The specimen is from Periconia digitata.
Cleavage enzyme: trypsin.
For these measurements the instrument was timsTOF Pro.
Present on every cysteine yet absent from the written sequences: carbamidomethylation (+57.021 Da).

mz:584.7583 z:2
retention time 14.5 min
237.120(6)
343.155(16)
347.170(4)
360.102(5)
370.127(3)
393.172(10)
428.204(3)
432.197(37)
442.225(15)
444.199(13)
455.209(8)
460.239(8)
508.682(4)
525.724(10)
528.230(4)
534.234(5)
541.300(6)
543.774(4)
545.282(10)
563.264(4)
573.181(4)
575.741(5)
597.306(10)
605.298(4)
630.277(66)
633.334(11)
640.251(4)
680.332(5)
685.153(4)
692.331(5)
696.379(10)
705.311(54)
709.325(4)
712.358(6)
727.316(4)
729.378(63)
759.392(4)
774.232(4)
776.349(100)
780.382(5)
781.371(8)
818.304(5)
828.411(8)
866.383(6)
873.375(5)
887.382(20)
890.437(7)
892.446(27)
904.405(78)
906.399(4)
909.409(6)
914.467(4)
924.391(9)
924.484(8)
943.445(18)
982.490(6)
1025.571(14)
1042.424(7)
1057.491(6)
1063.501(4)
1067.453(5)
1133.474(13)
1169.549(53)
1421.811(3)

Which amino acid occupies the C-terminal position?
Arginine, i.e. R.

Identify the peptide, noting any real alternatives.
TYQACIPCR - very strong

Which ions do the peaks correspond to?
y3 (432.20), y4 (545.28), y5 (705.31), y6 (776.35), y7 (904.41), y8 (1067.45), y8²⁺ (534.23), b3 (393.17), y7-NH3 (887.38), y7-NH3²⁺ (444.20), y8-NH3²⁺ (525.72), a2 (237.12)

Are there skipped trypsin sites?
None were missed.